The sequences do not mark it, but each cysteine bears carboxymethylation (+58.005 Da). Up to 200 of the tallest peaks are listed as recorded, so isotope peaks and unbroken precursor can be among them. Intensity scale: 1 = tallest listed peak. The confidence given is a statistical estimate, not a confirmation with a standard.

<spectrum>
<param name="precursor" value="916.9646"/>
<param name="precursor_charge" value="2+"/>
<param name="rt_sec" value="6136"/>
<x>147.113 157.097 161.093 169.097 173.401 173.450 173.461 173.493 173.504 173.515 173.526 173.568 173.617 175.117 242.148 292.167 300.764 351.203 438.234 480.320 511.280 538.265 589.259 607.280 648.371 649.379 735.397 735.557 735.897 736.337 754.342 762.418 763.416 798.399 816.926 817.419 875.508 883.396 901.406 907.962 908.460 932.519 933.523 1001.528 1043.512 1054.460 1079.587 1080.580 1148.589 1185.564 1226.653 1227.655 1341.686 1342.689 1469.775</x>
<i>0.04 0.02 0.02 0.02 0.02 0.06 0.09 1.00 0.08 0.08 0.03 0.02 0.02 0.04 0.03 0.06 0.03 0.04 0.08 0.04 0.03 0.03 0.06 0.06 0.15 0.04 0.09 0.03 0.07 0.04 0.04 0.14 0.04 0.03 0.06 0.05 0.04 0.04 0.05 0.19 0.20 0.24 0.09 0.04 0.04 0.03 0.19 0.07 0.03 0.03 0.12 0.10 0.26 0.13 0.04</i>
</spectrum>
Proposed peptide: EAYKDFFGINPISGFK
Certainty: 99%
Close rivals: -
PTMs: none | Error: +0.1 ppm | Matched intensity: 58%
Peak assignments: 1341.686 = y12 | 932.519 = y9 | 908.460 = precursor-H2O^2+i | 1079.587 = y10 | 907.962 = precursor-H2O^2 | 648.371 = y6 | 762.418 = y7 | 1342.689 = y12+i | 1226.653 = y11 | 1227.655 = y11+i | 735.397 = y13^2 | 933.523 = y9+i | 438.234 = y4 | 735.897 = y13^2+i | 816.926 = y14^2 | 607.280 = b5 | 292.167 = internal-YK | 589.259 = b5-H2O | 901.406 = b7 | 763.416 = y7+i | 351.203 = y3 | 875.508 = y8 | 754.342 = b6 | 883.396 = b7-H2O | 736.337 = b6-H2O | 1469.775 = y13 | 147.113 = y1 | 649.379 = y6+i | 1185.564 = b10 | 538.265 = internal-KDFF

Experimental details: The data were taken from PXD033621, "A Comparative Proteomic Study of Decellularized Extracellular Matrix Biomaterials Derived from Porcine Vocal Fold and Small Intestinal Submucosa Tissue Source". Origin (species): Sus scrofa. Recorded for this sample: material: vocal fold; treatment: native (not decellularized). The digestion used trypsin. Mass spectrometer: Orbitrap Fusion.